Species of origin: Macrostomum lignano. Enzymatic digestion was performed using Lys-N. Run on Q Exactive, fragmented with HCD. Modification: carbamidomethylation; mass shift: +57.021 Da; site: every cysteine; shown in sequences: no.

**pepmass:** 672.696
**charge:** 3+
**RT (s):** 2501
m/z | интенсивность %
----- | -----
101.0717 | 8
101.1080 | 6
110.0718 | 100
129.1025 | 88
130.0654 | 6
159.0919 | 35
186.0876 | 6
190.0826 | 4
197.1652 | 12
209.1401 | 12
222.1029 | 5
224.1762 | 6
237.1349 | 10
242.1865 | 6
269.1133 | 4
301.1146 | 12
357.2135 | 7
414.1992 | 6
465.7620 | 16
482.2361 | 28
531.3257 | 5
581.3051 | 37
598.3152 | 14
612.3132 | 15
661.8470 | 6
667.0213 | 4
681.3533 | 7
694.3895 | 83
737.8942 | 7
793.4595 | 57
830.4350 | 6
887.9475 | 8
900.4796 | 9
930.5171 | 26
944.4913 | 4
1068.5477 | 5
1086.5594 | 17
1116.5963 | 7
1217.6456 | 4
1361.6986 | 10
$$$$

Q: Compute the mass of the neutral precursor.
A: Taking the proton mass 1.00728 off the m/z and then multiplying by 3 gives 2015.066 Da.

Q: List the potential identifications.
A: KLDGQLGSTWHVIVGRSY - high

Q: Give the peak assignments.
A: 101.0717 is immonium Q | 101.1080 is a1 | 110.0718 is immonium H | 159.0919 is immonium W | 186.0876 is int GQ | 209.1401 is int HV-CO | 224.1762 is b2-H2O | 237.1349 is int HV | 242.1865 is b2 | 269.1133 is y2 | 301.1146 is int DGQ | 357.2135 is b3 | 414.1992 is int LDGQ | 465.7620 is y8^2 | 482.2361 is y4 | 581.3051 is y5 | 612.3132 is b11^2 | 661.8470 is b12^2 | 667.0213 is p-NH3^3 | 681.3533 is y12^2 | 694.3895 is y6 | 737.8942 is y13^2 | 793.4595 is y7 | 830.4350 is y15^2 | 887.9475 is y16^2 | 900.4796 is b9 | 930.5171 is y8 | 944.4913 is y17^2 | 1068.5477 is b10-H2O | 1086.5594 is b10 | 1116.5963 is y9 | 1217.6456 is y10 | 1361.6986 is y12

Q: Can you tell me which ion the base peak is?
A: That peak, m/z 110.0718, is immonium H: the immonium ion of histidine.

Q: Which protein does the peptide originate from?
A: ATP-dependent DNA helicase (A0A1I8H8S6), residues 2630 to 2647; number of other genes with the same peptide: 3.

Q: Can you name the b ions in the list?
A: b2, b3, b9, b10, b11 and b12.